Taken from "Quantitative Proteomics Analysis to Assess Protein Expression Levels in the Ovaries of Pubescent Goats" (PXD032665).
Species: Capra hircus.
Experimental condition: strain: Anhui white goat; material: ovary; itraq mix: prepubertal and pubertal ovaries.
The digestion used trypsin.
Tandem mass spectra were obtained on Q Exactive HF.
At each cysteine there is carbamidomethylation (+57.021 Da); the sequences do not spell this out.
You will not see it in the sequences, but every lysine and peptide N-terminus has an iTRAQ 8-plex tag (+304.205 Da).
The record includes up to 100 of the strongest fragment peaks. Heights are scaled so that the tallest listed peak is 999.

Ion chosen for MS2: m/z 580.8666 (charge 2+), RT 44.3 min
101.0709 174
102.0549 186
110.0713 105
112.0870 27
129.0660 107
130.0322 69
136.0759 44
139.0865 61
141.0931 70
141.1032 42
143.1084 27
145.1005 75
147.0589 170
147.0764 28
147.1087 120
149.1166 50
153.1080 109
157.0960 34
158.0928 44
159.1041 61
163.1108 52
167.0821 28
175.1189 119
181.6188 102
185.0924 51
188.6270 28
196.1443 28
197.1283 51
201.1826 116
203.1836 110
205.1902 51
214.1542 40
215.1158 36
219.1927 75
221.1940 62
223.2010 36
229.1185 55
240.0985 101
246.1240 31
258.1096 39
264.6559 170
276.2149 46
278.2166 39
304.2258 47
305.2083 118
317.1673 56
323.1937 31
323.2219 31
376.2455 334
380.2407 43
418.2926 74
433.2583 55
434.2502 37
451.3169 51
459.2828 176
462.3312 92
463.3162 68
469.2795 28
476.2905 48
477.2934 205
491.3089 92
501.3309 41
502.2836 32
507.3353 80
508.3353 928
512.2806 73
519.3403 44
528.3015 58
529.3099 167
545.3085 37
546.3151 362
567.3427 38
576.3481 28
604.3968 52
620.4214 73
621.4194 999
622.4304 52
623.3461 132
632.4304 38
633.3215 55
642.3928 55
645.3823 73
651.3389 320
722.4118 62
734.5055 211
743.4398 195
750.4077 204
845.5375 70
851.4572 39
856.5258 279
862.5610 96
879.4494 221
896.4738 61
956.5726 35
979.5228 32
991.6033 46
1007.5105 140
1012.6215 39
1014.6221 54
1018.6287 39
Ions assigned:
- y7, 743.4398
- y5, 529.3099
- y1, 175.1189
- b1, 418.2926
- y5-NH3, 512.2806
- y6, 642.3928
- y1-NH3, 158.0928
- b2, 519.3403
- b2-H2O, 501.3309
- b3, 632.4304
- y2-NH3, 215.1158
- imm. R-NH3, 112.0870
Call: ITLPSIGR
Confidence: good, 90%
Elemental formula: C45[13C]7H93N14[15N]O14; Theoretical neutral mass: 1159.7232 Da; Bond coverage: 4 of 7; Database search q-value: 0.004; Neutral mass: 1159.719 Da